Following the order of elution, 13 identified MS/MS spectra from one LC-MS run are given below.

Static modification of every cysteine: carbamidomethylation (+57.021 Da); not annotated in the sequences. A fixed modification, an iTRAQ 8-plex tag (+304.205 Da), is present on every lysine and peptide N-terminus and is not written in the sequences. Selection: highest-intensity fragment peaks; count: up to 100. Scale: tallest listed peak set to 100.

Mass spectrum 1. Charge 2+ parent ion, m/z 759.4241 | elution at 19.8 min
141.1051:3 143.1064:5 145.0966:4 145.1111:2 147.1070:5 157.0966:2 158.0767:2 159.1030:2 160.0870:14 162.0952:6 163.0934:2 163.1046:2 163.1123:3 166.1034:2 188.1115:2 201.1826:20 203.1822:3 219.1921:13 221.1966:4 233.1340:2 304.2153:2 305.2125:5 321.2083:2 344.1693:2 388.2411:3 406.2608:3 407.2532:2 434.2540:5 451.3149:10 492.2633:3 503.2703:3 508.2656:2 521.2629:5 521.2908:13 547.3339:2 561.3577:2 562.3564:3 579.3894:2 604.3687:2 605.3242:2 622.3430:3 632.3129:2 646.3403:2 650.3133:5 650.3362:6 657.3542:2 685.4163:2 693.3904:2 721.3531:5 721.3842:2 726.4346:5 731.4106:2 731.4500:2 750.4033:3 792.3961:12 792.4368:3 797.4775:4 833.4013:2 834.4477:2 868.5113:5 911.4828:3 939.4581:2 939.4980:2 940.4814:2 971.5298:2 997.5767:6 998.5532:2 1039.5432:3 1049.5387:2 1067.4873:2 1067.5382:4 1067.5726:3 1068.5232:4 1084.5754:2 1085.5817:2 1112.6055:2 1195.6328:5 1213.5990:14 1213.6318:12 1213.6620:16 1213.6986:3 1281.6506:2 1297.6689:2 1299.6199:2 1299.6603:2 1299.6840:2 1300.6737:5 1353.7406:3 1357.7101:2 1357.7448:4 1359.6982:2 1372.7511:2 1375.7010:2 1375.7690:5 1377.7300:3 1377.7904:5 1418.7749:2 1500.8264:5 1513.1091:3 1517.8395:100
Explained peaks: 451.31 is y1+ +K | 726.43 is y3+ +FQ | 797.48 is y4+ +A | 868.51 is y5+ +A | 997.58 is y6+ +E | 1112.61 is y7+ +D | 406.26 is b1+ +T | 521.29 is b2+ +D | 650.34 is b3+ +E | 721.35 is b4+ +A | 792.40 is b5+ +A | 939.46 is b6+ +F | 1067.54 is b7+ +Q | 562.36 is y2-NH3+ | 503.27 is b2-H2O+ | 632.31 is b3-H2O+ | 1049.54 is b7-H2O+ | 622.34 is a3+ | 750.40 is precursor-H2O++ | 1517.84 is precursor+ | 305.21 is intact tag
Likeliest peptide: TDEAAFQK
Estimated probability: 0.99
Other candidates: nothing close
Intensity explained: 41%

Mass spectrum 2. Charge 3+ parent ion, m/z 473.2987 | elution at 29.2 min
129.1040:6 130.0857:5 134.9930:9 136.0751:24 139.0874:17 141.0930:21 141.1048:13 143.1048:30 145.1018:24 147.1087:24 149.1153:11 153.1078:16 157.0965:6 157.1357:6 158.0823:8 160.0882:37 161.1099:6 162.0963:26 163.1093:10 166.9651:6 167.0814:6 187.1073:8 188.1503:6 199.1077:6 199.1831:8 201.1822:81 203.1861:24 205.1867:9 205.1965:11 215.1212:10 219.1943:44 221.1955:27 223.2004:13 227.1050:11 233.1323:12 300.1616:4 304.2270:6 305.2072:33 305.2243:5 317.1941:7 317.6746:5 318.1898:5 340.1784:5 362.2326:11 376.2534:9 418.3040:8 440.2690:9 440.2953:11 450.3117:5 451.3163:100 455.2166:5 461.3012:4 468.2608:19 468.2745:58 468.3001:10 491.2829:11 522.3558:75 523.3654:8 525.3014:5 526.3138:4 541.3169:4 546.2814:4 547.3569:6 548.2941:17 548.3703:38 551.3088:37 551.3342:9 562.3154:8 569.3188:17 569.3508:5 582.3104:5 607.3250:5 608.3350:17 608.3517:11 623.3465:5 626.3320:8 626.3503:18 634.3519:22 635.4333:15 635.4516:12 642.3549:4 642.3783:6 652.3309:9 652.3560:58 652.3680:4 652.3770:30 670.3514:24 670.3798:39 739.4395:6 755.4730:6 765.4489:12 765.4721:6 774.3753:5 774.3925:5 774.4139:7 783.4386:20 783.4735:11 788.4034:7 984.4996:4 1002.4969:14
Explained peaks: 451.32 is y1+ +K | 522.36 is y2+ +A | 635.43 is y3+ +I | 468.27 is b1+ +Y | 569.32 is b2+ +T | 670.38 is b3+ +T | 551.31 is b2-H2O+ | 652.36 is b3-H2O+ | 765.45 is b4-H2O+ | 642.38 is a3+ | 136.08 is immonium Y
Likeliest peptide: YTTLIAK
Estimated probability: 0.99
Other candidates: nothing close
Intensity explained: 28%

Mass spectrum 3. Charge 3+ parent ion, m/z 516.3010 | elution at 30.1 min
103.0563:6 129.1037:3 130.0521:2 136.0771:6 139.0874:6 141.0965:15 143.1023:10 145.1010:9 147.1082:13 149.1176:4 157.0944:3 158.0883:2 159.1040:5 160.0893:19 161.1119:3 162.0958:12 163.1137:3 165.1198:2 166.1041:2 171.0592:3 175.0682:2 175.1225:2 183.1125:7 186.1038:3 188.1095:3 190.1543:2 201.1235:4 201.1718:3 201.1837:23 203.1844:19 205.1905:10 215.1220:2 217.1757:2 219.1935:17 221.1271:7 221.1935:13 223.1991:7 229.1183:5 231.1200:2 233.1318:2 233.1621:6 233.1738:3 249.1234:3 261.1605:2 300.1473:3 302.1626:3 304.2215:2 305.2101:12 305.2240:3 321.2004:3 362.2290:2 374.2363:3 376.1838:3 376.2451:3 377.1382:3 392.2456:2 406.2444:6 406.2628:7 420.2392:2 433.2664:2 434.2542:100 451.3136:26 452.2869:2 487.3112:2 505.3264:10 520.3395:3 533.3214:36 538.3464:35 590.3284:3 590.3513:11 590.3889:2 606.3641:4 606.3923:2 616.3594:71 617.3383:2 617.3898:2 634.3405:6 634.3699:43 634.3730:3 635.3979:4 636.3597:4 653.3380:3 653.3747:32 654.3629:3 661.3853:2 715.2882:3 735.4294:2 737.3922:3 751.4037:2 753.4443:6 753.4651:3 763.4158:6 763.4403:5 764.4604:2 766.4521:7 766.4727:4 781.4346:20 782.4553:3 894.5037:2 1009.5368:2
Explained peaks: 451.31 is y1+ +K | 538.35 is y2+ +S | 653.37 is y3+ +D | 766.45 is y4+ +L | 434.25 is b1+ +E | 533.32 is b2+ +V | 634.37 is b3+ +T | 781.43 is b4+ +F | 894.50 is b5+ +L | 1009.54 is b6+ +D | 520.34 is y2-H2O+ | 261.16 is y2-NH3++ | 636.36 is y3-NH3+ | 616.36 is b3-H2O+ | 763.44 is b4-H2O+ | 406.26 is a1+ | 505.33 is a2+ | 606.36 is a3+ | 753.44 is a4+ | 183.11 is int VT-H2O | 201.12 is int VT | 221.13 is int TF-CO | 229.12 is int LD | 249.12 is int TF | 376.18 is int FLD | 305.21 is intact tag
Likeliest peptide: EVTFLDSK
Estimated probability: 0.99
Other candidates: nothing close
Intensity explained: 56%

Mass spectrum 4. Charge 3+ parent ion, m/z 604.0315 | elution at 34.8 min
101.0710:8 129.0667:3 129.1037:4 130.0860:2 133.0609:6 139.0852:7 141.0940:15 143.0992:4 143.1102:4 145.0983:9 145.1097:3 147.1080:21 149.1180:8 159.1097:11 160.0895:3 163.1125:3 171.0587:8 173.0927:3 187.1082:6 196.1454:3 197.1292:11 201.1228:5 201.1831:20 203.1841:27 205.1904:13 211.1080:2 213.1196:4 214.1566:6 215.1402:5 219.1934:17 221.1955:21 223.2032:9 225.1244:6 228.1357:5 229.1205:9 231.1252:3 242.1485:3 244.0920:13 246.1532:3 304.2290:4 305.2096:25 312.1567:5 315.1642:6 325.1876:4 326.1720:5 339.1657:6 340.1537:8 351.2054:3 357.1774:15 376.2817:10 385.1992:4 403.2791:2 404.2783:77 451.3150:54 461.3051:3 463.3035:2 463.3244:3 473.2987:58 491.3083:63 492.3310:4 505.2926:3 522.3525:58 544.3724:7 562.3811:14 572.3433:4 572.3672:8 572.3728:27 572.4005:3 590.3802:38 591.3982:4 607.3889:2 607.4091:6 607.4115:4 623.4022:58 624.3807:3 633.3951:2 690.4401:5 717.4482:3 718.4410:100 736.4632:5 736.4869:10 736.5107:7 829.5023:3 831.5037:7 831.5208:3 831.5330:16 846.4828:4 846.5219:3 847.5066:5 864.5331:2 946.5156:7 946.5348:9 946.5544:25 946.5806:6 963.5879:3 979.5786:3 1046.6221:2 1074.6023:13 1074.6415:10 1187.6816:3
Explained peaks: 451.32 is y1+ +K | 522.35 is y2+ +A | 623.40 is y3+ +T | 736.49 is y4+ +L | 864.53 is y5+ +Q | 979.58 is y6+ +D | 404.28 is b1+ +V | 491.31 is b2+ +S | 590.38 is b3+ +V | 718.44 is b4+ +Q | 831.52 is b5+ +L | 946.55 is b6+ +D | 1074.60 is b7+ +Q | 1187.68 is b8+ +L | 846.52 is y5-H2O+ | 847.51 is y5-NH3+ | 1074.64 is y7-H2O+ | 473.30 is b2-H2O+ | 572.37 is b3-H2O+ | 376.28 is a1+ | 463.32 is a2+ | 562.38 is a3+ | 690.44 is a4+ | 145.10 is int TA-CO | 173.09 is int TA | 187.11 is int SV | 197.13 is int LT-H2O | 215.14 is int LT | 242.15 is int QL | 244.09 is int DQ | 315.16 is int SVQ | 357.18 is int QLD | 101.07 is immonium Q | 305.21 is intact tag
Likeliest peptide: VSVQLDQLTAK
Estimated probability: 0.99
Other candidates: nothing close
Intensity explained: 63%

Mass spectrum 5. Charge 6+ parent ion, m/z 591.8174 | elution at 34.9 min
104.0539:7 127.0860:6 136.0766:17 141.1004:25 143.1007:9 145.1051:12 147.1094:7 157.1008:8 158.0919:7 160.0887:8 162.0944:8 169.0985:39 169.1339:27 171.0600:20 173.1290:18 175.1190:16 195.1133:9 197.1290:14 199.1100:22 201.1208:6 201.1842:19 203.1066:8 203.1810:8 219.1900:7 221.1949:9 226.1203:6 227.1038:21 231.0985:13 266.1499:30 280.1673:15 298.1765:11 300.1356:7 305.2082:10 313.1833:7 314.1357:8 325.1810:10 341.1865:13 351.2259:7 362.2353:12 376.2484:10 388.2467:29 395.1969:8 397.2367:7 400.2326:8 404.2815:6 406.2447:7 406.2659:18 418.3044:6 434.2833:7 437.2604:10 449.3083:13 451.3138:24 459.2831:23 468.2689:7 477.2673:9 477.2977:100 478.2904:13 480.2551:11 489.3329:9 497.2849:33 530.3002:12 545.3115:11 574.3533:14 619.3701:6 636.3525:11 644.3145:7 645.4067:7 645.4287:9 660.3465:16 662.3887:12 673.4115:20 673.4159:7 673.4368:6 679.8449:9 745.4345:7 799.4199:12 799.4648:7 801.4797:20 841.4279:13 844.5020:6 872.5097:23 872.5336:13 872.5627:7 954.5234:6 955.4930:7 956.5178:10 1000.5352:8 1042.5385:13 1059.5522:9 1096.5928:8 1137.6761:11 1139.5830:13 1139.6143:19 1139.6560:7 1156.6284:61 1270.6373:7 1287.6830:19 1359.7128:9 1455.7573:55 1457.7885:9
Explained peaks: 175.12 is y1+ +R | 400.23 is y4+ +PGA | 497.28 is y5+ +P | 1156.63 is y11+ | 1287.68 is y12+ +M | 679.84 is y13++ +A | 1455.76 is y14+ +P | 841.43 is y16++ +PE | 406.27 is b1+ +T | 477.30 is b2+ +A | 574.35 is b3+ +P | 673.42 is b4+ +V | 801.48 is b5+ +Q | 872.51 is b6+ +A | 1137.68 is b9+ +PPA | 158.09 is y1-NH3+ | 480.26 is y5-NH3+ | 636.35 is y6-NH3+ | 799.42 is y7-NH3+ | 1042.54 is y10-NH3+ | 1139.58 is y11-NH3+ | 1270.64 is y12-NH3+ | 459.28 is b2-H2O+ | 449.31 is a2+ | 645.43 is a4+ | 169.10 is int AP | 169.13 is int PV-CO | 195.11 is int PP | 197.13 is int PV | 199.11 is int TP | 226.12 is int PGA | 227.10 is int PE | 231.10 is int TE | 266.15 is int APP | 280.17 is int PVT-H2O | 298.18 is int PVT | 395.20 is int PEPA | 660.35 is int PSGVYR | 104.05 is immonium M | 136.08 is immonium Y
Likeliest peptide: TAPVQAPPAPVTVTETPEPAMPSGVYRPPGAR
Estimated probability: 0.99
Other candidates: nothing close
Intensity explained: 56%

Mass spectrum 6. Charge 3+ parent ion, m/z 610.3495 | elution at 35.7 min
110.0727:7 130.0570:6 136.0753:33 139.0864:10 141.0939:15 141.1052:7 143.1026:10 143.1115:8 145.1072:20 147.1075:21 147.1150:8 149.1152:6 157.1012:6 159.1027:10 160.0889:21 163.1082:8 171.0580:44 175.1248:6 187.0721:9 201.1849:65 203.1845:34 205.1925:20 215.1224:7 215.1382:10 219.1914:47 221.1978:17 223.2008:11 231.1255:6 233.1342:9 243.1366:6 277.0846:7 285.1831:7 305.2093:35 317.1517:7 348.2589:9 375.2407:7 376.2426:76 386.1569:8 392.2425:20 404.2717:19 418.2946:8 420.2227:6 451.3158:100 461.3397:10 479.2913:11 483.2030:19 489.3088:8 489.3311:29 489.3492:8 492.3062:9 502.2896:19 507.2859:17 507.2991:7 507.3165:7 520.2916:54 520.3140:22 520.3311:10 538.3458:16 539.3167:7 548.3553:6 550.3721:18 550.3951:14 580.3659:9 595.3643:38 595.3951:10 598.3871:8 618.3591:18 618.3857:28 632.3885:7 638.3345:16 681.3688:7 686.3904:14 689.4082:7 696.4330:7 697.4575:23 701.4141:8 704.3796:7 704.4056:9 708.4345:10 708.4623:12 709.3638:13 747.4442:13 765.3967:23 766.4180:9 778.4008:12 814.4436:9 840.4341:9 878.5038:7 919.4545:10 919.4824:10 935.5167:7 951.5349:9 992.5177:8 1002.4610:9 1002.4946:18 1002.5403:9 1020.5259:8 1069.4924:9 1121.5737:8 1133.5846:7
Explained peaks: 451.32 is y1+ +K | 538.35 is y2+ +S | 595.36 is y3+ +G | 708.46 is y4+ +L | 951.53 is y7+ +GGE | 376.24 is b1+ +A | 489.33 is b2+ +I | 618.39 is b3+ +E | 765.40 is b4+ +M(ox) | 878.50 is b5+ +L | 935.52 is b6+ +G | 992.52 is b7+ +G | 1121.57 is b8+ +E | 520.33 is y2-H2O+ | 701.41 is b4-CH4SO+ | 348.26 is a1+ | 461.34 is a2+ | 305.21 is intact tag
Likeliest peptide: AIEM(ox)LGGELGSK
Estimated probability: 0.99
Other candidates: nothing close
Intensity explained: 28%

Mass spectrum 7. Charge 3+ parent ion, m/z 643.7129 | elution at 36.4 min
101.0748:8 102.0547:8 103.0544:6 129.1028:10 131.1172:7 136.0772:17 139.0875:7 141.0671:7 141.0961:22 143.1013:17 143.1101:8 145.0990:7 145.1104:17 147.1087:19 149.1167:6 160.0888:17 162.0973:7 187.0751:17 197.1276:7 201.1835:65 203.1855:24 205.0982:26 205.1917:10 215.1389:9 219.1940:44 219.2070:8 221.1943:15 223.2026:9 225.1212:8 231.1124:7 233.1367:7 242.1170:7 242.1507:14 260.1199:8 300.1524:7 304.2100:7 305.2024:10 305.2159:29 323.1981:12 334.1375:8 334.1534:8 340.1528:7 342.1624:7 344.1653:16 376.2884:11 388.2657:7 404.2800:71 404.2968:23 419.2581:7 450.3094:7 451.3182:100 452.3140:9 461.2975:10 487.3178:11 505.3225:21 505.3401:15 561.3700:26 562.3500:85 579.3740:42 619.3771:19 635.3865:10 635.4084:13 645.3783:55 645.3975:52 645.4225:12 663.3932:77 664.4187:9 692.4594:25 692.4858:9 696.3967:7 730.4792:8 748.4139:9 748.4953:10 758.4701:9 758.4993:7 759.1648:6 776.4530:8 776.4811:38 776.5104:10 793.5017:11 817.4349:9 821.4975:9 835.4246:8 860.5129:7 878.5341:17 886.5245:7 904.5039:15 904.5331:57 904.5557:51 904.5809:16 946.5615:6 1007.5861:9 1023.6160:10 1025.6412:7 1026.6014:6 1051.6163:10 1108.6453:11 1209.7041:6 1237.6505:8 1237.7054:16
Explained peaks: 451.32 is y1+ +K | 579.37 is y2+ +Q | 692.46 is y3+ +L | 821.50 is y4+ +E | 878.53 is y5+ +G | 404.28 is b1+ +V | 505.32 is b2+ +T | 562.35 is b3+ +G | 663.39 is b4+ +T | 776.48 is b5+ +L | 904.53 is b6+ +Q | 1051.62 is b7+ +F | 1108.65 is b8+ +G | 1237.65 is b9+ +E | 860.51 is y5-H2O+ | 1007.59 is y6-H2O+ | 487.32 is b2-H2O+ | 645.38 is b4-H2O+ | 758.47 is b5-H2O+ | 886.52 is b6-H2O+ | 376.29 is a1+ | 1023.62 is a7+ | 300.15 is int GEL | 334.14 is int FGE | 102.05 is immonium E
Likeliest peptide: VTGTLQFGELQK
Estimated probability: 0.99
Other candidates: nothing close
Intensity explained: 41%

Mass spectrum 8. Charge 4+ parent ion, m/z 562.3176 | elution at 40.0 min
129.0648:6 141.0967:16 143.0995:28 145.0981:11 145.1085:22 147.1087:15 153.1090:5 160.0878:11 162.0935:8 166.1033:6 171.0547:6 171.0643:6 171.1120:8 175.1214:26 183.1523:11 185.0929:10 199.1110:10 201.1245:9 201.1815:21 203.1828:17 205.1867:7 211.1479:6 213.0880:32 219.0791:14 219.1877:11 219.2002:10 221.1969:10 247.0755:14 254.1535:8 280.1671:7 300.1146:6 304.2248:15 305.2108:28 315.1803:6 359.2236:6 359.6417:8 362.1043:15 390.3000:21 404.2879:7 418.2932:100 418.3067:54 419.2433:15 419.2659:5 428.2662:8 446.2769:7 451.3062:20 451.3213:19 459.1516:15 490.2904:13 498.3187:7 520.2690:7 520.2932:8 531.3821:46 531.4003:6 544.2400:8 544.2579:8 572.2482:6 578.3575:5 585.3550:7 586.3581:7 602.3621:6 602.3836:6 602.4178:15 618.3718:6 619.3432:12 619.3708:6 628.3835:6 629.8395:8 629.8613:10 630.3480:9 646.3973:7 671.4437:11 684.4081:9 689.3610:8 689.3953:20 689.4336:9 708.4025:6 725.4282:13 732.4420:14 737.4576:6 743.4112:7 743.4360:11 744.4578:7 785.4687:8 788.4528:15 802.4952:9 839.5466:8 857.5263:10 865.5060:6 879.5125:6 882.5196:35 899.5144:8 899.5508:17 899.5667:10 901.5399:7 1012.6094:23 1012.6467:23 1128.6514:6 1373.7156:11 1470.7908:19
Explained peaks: 175.12 is y1+ +R | 602.38 is y5+ | 802.50 is y7+ +TV | 899.55 is y8+ +P | 1012.61 is y9+ +L | 629.86 is y11++ +MD | 1373.72 is y12+ +D | 1470.79 is y13+ +P | 418.29 is b1+ +I | 531.38 is b2+ +I | 602.42 is b3+ +A | 498.32 is y4-NH3+ | 585.36 is y5-NH3+ | 684.41 is y6-NH3+ | 785.47 is y7-NH3+ | 882.52 is y8-NH3+ | 671.44 is b4-H2O+ | 390.30 is a1+ | 362.10 is int DMD | 428.27 is int SALR
Likeliest peptide: IIASSPDMDLPTVSALRR
Estimated probability: 0.99
Other candidates: nothing close
Intensity explained: 31%

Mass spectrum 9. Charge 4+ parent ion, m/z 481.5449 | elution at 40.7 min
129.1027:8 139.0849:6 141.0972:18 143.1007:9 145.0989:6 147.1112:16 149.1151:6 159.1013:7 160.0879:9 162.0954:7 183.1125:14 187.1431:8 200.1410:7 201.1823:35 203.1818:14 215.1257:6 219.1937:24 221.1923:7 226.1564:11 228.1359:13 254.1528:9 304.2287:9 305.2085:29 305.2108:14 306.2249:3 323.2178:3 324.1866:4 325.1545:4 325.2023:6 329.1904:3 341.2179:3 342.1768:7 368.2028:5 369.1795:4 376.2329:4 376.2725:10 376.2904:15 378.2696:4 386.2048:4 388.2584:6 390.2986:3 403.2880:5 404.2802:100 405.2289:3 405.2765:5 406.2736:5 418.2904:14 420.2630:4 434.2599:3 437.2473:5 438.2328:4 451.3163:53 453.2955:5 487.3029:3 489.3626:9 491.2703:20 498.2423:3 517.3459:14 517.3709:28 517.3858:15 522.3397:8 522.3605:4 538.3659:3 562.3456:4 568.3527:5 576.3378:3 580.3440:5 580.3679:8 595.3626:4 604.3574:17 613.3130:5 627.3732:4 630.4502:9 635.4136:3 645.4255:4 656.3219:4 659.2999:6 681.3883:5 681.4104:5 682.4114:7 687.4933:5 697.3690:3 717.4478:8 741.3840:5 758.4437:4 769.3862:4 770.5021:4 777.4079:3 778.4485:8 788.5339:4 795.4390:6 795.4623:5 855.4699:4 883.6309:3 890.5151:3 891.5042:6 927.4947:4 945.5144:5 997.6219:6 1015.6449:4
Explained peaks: 451.32 is y1+ +K | 580.37 is y2+ +E | 681.41 is y3+ +T | 795.46 is y4+ +N | 324.19 is y9++++ | 404.28 is b1+ +V | 517.37 is b2+ +I | 630.45 is b3+ +L | 788.53 is b5+ +GT | 1015.64 is b7+ +LN | 562.35 is y2-H2O+ | 890.52 is y5-H2O+ | 891.50 is y5-NH3+ | 770.50 is b5-H2O+ | 997.62 is b7-H2O+ | 376.29 is a1+ | 489.36 is a2+ | 341.22 is int LNL | 342.18 is int NLN | 386.20 is int GTLN | 305.21 is intact tag
Likeliest peptide: VILGTLNLNTEK
Estimated probability: 0.99
Other candidates: nothing close
Intensity explained: 33%

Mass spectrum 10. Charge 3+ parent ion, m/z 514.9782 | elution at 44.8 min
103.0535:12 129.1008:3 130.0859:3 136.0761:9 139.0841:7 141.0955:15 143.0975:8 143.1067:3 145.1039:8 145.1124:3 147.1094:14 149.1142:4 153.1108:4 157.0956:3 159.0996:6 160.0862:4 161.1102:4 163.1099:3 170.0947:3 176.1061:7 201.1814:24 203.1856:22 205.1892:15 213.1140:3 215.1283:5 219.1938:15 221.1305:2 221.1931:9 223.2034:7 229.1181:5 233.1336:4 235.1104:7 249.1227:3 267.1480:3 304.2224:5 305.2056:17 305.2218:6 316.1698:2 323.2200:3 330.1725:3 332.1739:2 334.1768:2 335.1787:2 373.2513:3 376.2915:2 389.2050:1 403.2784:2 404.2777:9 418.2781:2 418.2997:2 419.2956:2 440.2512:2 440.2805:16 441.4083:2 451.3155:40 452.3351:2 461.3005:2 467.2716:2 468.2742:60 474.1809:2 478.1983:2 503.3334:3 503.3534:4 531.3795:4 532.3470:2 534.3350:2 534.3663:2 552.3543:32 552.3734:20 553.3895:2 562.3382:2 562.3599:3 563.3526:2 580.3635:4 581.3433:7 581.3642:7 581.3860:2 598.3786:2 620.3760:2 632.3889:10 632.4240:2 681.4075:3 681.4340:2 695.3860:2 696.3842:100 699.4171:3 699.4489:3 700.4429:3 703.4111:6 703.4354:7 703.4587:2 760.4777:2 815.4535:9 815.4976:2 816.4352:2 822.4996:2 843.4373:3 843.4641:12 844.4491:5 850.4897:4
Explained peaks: 451.32 is y1+ +K | 580.36 is y2+ +E | 404.28 is b1+ +V | 503.35 is b2+ +V | 632.39 is b3+ +E | 703.44 is b4+ +A | 850.49 is b5+ +F | 562.36 is y2-H2O+ | 822.50 is y4-H2O+ | 376.29 is a1+
Likeliest peptide: VVEAFLEK
Estimated probability: 0.90
Other candidates: nothing close
Intensity explained: 12%

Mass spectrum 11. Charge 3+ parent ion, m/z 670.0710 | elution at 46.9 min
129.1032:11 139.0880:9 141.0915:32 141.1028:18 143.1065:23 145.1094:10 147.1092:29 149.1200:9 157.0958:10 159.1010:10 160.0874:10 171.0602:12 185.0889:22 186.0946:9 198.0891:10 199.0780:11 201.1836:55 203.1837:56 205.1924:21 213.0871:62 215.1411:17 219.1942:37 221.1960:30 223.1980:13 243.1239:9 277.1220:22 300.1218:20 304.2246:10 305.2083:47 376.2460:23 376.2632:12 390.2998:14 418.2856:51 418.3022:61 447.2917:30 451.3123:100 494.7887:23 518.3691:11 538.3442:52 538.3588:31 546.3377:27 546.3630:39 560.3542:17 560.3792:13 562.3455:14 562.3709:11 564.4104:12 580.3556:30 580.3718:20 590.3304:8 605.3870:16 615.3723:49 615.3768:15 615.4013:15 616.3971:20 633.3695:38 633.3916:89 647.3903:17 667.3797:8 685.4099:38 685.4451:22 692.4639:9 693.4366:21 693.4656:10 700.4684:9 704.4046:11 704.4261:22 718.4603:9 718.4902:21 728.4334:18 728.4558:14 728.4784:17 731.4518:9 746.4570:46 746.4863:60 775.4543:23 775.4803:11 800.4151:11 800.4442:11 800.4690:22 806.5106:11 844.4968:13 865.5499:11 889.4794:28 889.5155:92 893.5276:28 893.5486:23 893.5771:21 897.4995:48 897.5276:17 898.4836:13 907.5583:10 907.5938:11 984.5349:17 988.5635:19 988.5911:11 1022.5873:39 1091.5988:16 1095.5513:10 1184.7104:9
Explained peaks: 451.31 is y1+ +K | 580.36 is y2+ +E | 693.44 is y3+ +I | 806.51 is y4+ +L | 907.59 is y5+ +T | 560.35 is y7++ +VL | 376.25 is b1+ +A | 447.29 is b2+ +A | 560.38 is b3+ +L | 647.39 is b4+ +S | 704.43 is b5+ +G | 775.45 is b6+ +A | 889.52 is b7+ +N | 988.56 is b8+ +V | 562.35 is y2-H2O+ | 1184.71 is b10-H2O+ | 305.21 is intact tag
Likeliest peptide: AALSGANVLTLIEK
Estimated probability: 0.90
Other candidates: nothing close
Intensity explained: 21%

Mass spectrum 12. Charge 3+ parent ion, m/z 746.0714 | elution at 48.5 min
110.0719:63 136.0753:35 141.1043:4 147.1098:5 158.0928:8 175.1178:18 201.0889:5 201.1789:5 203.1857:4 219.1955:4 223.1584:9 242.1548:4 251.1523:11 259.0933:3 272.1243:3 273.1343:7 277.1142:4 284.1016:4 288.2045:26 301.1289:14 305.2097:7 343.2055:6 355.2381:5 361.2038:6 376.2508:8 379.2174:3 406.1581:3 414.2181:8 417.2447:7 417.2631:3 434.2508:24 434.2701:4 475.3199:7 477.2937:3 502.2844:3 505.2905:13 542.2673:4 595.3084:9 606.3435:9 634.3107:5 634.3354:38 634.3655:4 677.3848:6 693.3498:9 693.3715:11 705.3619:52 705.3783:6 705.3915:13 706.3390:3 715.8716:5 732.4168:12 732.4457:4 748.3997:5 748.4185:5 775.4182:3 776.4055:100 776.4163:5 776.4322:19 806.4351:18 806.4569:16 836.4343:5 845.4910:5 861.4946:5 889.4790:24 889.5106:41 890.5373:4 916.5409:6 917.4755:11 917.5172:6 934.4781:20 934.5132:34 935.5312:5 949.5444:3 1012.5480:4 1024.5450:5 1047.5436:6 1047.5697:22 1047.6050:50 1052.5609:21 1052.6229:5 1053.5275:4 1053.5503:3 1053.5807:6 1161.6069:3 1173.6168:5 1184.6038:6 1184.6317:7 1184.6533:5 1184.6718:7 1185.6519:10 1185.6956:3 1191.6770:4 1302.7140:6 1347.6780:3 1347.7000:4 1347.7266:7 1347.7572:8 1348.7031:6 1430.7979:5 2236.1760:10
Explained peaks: 175.12 is y1+ +R | 288.20 is y2+ +L | 417.24 is y3+ +E | 693.35 is y5+ +FE | 806.44 is y6+ +L | 934.51 is y7+ +Q | 1047.57 is y8+ +L | 1184.63 is y9+ +H | 1347.70 is y10+ +Y | 434.25 is b1+ +E | 505.29 is b2+ +A | 634.34 is b3+ +E | 705.38 is b4+ +A | 776.41 is b5+ +A | 889.48 is b6+ +I | 1052.56 is b7+ +Y | 595.31 is b8++ +H | 1302.71 is b9+ +L | 715.87 is b10++ +Q | 158.09 is y1-NH3+ | 917.48 is y7-NH3+ | 477.29 is a2+ | 606.34 is a3+ | 861.49 is a6+ | 2236.18 is precursor+ | 259.09 is int EE | 272.12 is int AEA | 273.13 is int YH-CO | 301.13 is int YH | 406.16 is int FEE | 542.27 is int YHLQ | 110.07 is immonium H | 136.08 is immonium Y | 305.21 is intact tag | 1348.70 is y10+ isotope
Likeliest peptide: EAEAAIYHLQLFEELR
Estimated probability: 0.99
Other candidates: nothing close
Intensity explained: 53%

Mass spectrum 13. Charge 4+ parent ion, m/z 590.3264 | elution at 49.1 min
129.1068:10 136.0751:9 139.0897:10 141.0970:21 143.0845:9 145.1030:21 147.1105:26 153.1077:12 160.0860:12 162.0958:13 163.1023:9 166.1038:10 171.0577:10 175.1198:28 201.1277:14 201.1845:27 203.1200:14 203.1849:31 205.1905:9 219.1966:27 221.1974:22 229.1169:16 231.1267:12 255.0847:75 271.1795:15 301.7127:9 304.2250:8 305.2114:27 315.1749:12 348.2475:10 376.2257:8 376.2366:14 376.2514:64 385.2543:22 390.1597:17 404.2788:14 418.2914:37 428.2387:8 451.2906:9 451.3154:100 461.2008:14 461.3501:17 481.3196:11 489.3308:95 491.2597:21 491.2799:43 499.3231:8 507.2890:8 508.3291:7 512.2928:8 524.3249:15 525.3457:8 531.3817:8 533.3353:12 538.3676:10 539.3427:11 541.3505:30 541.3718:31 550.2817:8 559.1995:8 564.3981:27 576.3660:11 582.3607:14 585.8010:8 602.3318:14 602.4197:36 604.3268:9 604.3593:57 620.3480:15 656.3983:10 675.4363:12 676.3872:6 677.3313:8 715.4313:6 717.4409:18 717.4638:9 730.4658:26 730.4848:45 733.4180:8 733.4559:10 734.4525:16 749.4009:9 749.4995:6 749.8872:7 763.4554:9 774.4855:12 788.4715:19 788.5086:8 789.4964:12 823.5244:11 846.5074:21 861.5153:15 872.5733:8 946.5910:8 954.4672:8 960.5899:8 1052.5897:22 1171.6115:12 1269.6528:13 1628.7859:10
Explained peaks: 175.12 is y1+ +R | 541.35 is y4+ +PLR | 271.18 is y4++ | 550.28 is y10++ | 585.80 is y11++ +A | 1269.65 is y12+ +V | 749.40 is y14++ +VE | 1628.79 is y15+ +M | 376.25 is b1+ +A | 489.33 is b2+ +L | 602.42 is b3+ +L | 730.48 is b4+ +Q | 861.52 is b5+ +M | 960.59 is b6+ +V | 524.32 is y4-NH3+ | 954.47 is y8-NH3+ | 305.21 is intact tag
Likeliest peptide: ALLQMVEVAGAAEDDPLRR
Estimated probability: 0.99
Other candidates: nothing close
Intensity explained: 24%

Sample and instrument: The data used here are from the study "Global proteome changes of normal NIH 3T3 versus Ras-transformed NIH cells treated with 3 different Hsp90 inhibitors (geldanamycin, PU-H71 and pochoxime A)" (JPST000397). The biological material was derived from Mus musculus. Experimental condition: material: cultured fibroblast cells; time: 24 h treatment; medium: DMEM with 10% fetal bovine serum; mixed in run: normal NIH-3T3 and Ras-transformed NIH-3T3 cells treated with vehicle (DMSO), geldanamycin, PU-H71 or pochoxime A. Digest: trypsin. MS instrument: TripleTOF 5600.